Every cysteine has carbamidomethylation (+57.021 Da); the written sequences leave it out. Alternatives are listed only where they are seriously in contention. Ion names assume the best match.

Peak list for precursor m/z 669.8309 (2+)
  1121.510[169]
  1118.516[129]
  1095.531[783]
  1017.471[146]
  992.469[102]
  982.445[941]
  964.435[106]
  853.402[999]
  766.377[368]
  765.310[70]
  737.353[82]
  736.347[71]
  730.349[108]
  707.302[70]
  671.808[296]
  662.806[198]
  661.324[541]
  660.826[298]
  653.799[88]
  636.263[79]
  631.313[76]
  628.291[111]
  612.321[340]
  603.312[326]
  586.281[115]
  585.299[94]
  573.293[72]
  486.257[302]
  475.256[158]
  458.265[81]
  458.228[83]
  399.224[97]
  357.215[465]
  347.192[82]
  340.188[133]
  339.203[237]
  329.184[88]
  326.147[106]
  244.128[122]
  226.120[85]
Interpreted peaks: y7 = 853.40, y8 = 982.45, y9 = 1095.53, p-NH3^2 = 661.32, b3 = 357.22, y6 = 766.38, y10^2 = 612.32, y5 = 603.31, b4 = 486.26, p-H2O^2 = 660.83, b3-H2O = 339.20, b9 = 1121.51, y4 = 475.26, b3-NH3 = 340.19, b2 = 244.13, y5-NH3 = 586.28, y8-H2O = 964.44, b8 = 992.47, y5-H2O = 585.30, y3-H2O = 329.18, b2-H2O = 226.12, y4-NH3 = 458.23, y3 = 347.19, a4 = 458.27, b5 = 573.29, b6 = 736.35
Best hit: DKLESYQQEAK
Conf.: very high, 99%
Elemental formula: C57H91N15O22
Theoretical neutral mass: 1337.6463 Da
Bond coverage: 9 of 10
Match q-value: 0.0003
Precursor neutral mass: 1337.647 Da
Stretches of unproven order: A10-K11

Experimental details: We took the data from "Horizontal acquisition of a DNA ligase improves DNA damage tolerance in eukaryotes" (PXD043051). Species sampled: Adineta vaga. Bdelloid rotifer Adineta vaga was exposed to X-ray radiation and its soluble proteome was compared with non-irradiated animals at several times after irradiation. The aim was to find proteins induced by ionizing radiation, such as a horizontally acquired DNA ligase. Conditions of this sample: material: whole animal soluble protein extract. The digesting enzyme was trypsin. Mass spectrometer: timsTOF Pro.